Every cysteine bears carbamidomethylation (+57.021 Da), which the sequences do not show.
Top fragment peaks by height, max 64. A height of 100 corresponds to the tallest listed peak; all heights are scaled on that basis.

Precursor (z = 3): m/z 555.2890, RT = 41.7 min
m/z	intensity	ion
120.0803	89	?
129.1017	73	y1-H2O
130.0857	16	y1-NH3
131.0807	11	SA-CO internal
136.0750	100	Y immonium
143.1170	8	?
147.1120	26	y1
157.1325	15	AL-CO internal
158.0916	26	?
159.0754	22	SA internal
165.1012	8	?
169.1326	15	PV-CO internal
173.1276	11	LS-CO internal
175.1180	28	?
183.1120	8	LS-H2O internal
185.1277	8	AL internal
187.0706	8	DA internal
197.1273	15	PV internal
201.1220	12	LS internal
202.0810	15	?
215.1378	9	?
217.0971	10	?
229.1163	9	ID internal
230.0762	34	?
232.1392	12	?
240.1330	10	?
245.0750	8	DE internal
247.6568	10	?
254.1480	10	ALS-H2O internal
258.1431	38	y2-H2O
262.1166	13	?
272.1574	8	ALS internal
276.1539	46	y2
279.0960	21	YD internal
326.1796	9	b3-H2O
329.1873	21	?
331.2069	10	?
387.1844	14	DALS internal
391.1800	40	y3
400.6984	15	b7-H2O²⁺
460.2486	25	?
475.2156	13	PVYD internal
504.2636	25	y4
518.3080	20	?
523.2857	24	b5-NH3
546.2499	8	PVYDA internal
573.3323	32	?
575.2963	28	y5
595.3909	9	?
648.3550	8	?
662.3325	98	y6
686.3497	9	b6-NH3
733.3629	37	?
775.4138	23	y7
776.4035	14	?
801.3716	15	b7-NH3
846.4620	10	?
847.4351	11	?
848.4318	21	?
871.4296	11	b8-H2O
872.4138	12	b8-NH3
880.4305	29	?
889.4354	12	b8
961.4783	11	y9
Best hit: QSKPVYDALSAIDEK
Confidence: 99%
Close rivals: none
Modified residues: none; Formula: C73H118N18O26; Monoisotopic mass: 1662.8465 Da; Explained intensity: 62%; Protein match: oligopeptidase A (PTTT1_LOCUS2344, A0A8J9RZ95); Residues whose order the peaks leave open: Q1-Y6, D7-A8

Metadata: Origin (species): Phaeodactylum tricornutum. Sample details: material: cells. For digestion, trypsin was used. Note that the instrument was Q Exactive Plus.